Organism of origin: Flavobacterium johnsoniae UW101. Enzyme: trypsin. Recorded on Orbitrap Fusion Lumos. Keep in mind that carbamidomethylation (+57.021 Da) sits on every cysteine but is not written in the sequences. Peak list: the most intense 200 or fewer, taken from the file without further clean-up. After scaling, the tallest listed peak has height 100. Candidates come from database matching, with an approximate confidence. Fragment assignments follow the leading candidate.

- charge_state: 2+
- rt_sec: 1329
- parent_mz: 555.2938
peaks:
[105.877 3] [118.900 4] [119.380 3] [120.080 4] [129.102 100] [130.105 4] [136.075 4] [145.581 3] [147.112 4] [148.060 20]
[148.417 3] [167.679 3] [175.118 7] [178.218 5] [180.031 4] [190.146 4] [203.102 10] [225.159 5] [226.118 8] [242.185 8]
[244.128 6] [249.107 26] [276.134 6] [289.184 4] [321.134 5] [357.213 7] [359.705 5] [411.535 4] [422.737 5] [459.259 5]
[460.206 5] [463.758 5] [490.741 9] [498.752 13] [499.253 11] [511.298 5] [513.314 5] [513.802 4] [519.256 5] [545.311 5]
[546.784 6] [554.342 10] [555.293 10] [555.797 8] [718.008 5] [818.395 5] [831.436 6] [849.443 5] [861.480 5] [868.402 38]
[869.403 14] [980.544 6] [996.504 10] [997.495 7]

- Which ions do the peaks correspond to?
  * 148.060 = y1
* 249.107 = y2
* 868.402 = y7
* 996.504 = y8
* 498.752 = y8^2
* 242.185 = b2
* 357.213 = b3
* 861.480 = b7
* 460.206 = y4-18
* 225.159 = b2-17
* 546.784 = prec-17^2
* 555.293 = prec^2
* 519.256 = int(DKFQ)
* 120.080 = immonium F
* 499.253 = y8^2 isotope
* 555.797 = prec^2 isotope
* 869.403 = y7 isotope

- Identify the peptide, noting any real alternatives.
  {"LKDKFQTTE": 0.98}

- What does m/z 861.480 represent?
  Identity of m/z 861.480: b7 - the first 7 residues (LKDKFQT), charge 1+.

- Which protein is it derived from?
  Uncharacterized protein (Fjoh_0923, A5FLG4), residues 208 to 216.

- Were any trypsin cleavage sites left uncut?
  2 altogether: after K2 and K4.